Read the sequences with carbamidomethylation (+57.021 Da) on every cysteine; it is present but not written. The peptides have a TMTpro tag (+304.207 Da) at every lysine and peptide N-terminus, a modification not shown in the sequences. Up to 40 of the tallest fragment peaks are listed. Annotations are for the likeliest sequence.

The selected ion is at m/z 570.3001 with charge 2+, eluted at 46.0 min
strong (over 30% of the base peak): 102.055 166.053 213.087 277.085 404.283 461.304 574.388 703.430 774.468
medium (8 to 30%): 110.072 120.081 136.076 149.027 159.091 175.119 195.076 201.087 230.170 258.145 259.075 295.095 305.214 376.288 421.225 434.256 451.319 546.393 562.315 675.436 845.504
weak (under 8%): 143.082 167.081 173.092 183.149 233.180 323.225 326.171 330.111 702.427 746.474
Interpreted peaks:
166.053  y1
295.095  y2
404.283  b1
461.304  b2
574.388  b3
703.430  b4
774.468  b5
845.504  b6
277.085  y2-H2O
376.288  a1
546.393  a3
675.436  a4
746.474  a5
143.082  internal AA
173.092  internal EA-CO
201.087  internal EA
102.055  Imm-E
305.214  cleaved tag
Interpretation: VGIEAAEM(ox) [near certain]
Modifications: oxidation on M8
Calculated monoisotopic mass: 1138.5865 Da
Precursor error: -0.7 ppm
Cleavages seen: 7 of 7
Source protein: RNA 3'-terminal phosphate cyclase (RTCA, O00442)
Location: 273-280
Organism: Homo sapiens
Residues the ladder does not order: none

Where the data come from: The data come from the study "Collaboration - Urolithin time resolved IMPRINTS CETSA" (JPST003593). Organism(s): Homo sapiens. Conditions of this sample: strain: HEK293; material: cells; fraction: 2. Enzymatic digestion was performed using trypsin. MS/MS on Q Exactive, fragmentation by HCD.